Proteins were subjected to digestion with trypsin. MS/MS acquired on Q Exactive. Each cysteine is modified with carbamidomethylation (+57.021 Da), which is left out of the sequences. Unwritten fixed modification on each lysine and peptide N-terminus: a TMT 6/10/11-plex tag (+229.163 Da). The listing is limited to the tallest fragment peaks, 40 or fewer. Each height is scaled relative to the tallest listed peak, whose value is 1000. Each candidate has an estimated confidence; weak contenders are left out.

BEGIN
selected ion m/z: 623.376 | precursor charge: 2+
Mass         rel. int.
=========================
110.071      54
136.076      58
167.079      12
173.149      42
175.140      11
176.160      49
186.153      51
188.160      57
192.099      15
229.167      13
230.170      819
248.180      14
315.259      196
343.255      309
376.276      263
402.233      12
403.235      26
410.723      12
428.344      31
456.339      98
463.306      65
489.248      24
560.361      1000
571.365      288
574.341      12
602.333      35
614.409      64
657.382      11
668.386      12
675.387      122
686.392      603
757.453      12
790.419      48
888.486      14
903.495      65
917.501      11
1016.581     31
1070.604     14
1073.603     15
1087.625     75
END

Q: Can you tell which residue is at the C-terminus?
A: The residue is lysine (K).

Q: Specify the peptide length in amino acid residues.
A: The peptide has 7 residues.

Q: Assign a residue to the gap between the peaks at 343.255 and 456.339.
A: They sit 113.084 apart, and that matches leucine or isoleucine (L/I) (residue mass 113.084).

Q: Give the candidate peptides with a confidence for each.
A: LLDDPSK 0.99

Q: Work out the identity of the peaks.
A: 230.170 intact tag, 315.259 a1, 343.255 b1, 376.276 y1, 428.344 a2, 456.339 b2, 463.306 y2, 560.361 y3, 571.365 b3, 657.382 y4-H2O, 668.386 b4-H2O, 675.387 y4, 686.392 b4, 790.419 y5, 903.495 y6

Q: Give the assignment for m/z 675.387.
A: m/z 675.387 = y4; the last 4 residues (DPSK), charge 1+.

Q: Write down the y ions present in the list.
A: y1, y2, y3, y4, y5 and y6.

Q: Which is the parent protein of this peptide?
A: SWI/SNF-related matrix-associated actin-dependent regulator of chromatin subfamily D member 2 (SMARCD2, Q92925), residues 238 to 244; number of other genes with the same peptide: 1.

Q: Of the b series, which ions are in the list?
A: b1, b2, b3 and b4.